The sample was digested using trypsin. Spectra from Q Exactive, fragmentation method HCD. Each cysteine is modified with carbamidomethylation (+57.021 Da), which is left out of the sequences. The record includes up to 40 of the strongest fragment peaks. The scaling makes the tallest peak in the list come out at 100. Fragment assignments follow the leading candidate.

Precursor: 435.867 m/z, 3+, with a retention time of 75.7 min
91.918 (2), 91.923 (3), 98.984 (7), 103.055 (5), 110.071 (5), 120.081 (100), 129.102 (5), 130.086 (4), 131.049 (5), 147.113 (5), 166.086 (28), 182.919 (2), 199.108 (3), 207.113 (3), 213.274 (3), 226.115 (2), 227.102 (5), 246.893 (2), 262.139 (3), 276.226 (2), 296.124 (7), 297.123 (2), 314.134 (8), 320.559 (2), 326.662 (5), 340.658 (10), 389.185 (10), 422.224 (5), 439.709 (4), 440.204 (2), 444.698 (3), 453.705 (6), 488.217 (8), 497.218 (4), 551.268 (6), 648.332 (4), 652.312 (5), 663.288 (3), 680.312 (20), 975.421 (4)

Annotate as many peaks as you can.
166.09 y1; 422.22 b3; 551.27 b4; 680.31 b5; 340.66 b5 2+; 389.19 b6 2+; 453.71 b7 2+; 497.22 b8 2+; 663.29 b5-NH3; 444.70 b7-H2O 2+; 975.42 b8-H2O; 488.22 b8-H2O 2+; 652.31 a5; 199.11 int. EP-CO; 227.10 int. EP; 296.12 int. PES-H2O; 314.13 int. PES; 110.07 imm H; 120.08 imm F

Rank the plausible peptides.
1. RQHEEPESFF (99%)